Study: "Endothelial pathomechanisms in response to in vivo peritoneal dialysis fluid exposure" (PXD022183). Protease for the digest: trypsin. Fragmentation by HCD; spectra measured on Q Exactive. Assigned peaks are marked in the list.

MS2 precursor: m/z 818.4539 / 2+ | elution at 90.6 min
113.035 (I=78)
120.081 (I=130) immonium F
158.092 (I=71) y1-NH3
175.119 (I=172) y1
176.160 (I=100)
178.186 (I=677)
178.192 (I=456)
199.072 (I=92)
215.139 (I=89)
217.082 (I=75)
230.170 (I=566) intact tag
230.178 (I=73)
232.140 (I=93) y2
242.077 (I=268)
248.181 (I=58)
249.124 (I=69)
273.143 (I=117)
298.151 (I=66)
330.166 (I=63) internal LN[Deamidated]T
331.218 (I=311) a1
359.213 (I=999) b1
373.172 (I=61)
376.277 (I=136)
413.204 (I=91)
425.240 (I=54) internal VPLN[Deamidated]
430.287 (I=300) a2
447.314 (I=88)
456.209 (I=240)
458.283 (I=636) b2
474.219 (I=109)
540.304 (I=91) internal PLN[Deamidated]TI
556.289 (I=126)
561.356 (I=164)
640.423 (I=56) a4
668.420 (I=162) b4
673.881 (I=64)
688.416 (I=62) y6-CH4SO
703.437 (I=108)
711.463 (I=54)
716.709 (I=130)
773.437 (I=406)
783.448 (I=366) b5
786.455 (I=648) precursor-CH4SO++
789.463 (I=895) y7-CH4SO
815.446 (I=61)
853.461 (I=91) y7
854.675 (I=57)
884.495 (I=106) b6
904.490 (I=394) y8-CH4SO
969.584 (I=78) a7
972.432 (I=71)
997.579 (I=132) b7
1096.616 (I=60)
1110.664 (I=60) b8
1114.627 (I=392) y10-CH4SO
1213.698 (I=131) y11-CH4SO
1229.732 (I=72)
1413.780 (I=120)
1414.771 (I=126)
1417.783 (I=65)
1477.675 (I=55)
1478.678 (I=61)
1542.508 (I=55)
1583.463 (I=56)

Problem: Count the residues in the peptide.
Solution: The peptide has 12 residues.

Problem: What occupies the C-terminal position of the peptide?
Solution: R, arginine.

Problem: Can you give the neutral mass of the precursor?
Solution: The neutral mass is 1634.893 Da, from (m/z − 1.00728) × 2.

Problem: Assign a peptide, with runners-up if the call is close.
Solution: [TMT6plex]-EVPLN[Deamidated]TIIFM[Oxidation]GR
Est. probability: 0.99

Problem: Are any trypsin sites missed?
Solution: None were missed.

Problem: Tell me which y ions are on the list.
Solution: y1, y2 and y7.

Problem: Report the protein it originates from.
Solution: Antithrombin-III (SERPINC1, P01008), residues 446 to 457.